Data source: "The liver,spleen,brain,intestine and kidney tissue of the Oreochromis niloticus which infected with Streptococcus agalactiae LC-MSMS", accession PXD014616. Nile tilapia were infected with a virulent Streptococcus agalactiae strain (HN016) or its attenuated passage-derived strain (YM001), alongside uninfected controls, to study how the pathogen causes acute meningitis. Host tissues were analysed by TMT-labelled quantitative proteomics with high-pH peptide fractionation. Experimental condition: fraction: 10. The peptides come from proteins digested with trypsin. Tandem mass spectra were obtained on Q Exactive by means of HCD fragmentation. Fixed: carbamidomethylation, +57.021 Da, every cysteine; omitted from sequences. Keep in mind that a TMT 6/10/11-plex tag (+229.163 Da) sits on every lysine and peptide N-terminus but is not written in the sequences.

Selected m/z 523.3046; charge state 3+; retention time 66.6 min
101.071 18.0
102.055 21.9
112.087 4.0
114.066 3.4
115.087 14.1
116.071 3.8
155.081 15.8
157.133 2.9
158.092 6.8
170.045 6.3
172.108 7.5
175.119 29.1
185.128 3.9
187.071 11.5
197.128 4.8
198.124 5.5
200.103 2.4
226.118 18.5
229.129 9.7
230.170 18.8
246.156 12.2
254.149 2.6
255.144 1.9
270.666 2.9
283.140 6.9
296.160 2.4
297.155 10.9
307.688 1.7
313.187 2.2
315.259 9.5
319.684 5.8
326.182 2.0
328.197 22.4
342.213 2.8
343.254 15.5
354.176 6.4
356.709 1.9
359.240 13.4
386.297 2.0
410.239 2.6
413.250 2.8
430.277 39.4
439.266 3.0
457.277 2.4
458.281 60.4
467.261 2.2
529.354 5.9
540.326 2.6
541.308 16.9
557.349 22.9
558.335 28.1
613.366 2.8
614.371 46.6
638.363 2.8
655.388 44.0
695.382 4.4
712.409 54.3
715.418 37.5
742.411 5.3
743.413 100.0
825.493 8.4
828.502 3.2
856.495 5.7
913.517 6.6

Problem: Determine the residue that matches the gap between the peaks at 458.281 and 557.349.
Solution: Taking the difference yields 99.068, in agreement with valine (V), residue mass 99.068.

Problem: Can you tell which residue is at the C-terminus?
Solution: R, arginine.

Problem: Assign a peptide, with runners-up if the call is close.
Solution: IDVGEIGPQALAR - 99%

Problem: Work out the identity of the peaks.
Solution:
175.119,y1
246.156,y2
359.240,y3
430.277,y4
558.335,y5
655.388,y6
328.197,y6++
712.409,y7
356.709,y7++
825.493,y8
413.250,y8++
343.254,b1
458.281,b2
557.349,b3
614.371,b4
743.413,b5
856.495,b6
913.517,b7
158.092,y1-NH3
229.129,y2-NH3
342.213,y3-NH3
541.308,y5-NH3
638.363,y6-NH3
319.684,y6-NH3++
695.382,y7-NH3
315.259,a1
529.354,a3
715.418,a5
828.502,a6
155.081,int. GP
157.133,int. AL-CO
172.108,int. QA-CO
185.128,int. AL
187.071,int. GE
198.124,int. PQ-CO
200.103,int. QA
226.118,int. PQ
283.140,int. GPQ
297.155,int. PQA
313.187,int. QAL
354.176,int. GPQA
410.239,int. PQAL
101.071,imm Q
102.055,imm E
112.087,imm R-NH3
230.170,whole tag